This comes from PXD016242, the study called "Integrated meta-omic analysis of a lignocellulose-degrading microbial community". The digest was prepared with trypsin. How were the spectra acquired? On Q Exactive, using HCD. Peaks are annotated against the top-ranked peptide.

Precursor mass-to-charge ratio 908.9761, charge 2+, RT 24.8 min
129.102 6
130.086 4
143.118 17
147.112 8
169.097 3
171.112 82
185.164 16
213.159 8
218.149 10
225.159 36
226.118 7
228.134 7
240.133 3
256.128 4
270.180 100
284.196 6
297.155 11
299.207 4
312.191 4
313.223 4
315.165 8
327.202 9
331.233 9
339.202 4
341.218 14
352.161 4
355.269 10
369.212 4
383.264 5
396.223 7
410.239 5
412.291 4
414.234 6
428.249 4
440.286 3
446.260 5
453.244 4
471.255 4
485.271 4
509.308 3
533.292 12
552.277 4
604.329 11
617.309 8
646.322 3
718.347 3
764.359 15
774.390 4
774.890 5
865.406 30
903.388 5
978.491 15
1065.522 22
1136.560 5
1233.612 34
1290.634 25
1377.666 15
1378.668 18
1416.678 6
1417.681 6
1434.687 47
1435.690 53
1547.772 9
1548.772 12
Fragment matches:
- y1 +K, 147.112
- y2 +A, 218.149
- y3 +L, 331.233
- y4 +D, 446.260
- y5 +S, 533.292
- y6 +A, 604.329
- y7 +C[+57.0215], 764.359
- y8 +T, 865.406
- y9 +L, 978.491
- y10 +S, 1065.522
- y11 +A, 1136.560
- y12 +P, 1233.612
- y12++, 617.309
- y13 +G, 1290.634
- y14 +S, 1377.666
- y15 +G, 1434.687
- y16 +I, 1547.772
- y16++, 774.390
- b2 +VA, 171.112
- b3 +V, 270.180
- b4 +I, 383.264
- b5 +G, 440.286
- y1-H2O, 129.102
- y1-NH3, 130.086
- y3-H2O, 313.223
- y4-H2O, 428.249
- y15-H2O, 1416.678
- b6-H2O, 509.308
- a2, 143.118
- a4, 355.269
- a5, 412.291
- internal-PA, 169.097
- internal-VI-CO, 185.164
- internal-VI, 213.159
- internal-GPA, 226.118
- internal-PAS, 256.128
- internal-AVI, 284.196
- internal-IGSG, 315.165
- internal-AVIG, 341.218
- internal-PASL, 369.212
- y16++ isotope, 774.890
- y14 isotope, 1378.668
- y15-H2O isotope, 1417.681
- y15 isotope, 1435.690
- y16 isotope, 1548.772
Proposed peptide: VAVIGSGPASLTC[+57.0215]ASDLAK (confident)
PTMs: carbamidomethylation on C13
Mass error: -1.3 ppm
Explained intensity: 85%
Backbone bonds with an ion: 17 of 18
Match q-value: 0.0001
Protein match: Glutamate synthase (NADPH), homotetrameric (Cthe_0372, A3DCD1)
Protein's organism: Acetivibrio thermocellus
Neutral mass: 1815.938 Da
Stretches of unproven order: V1-A2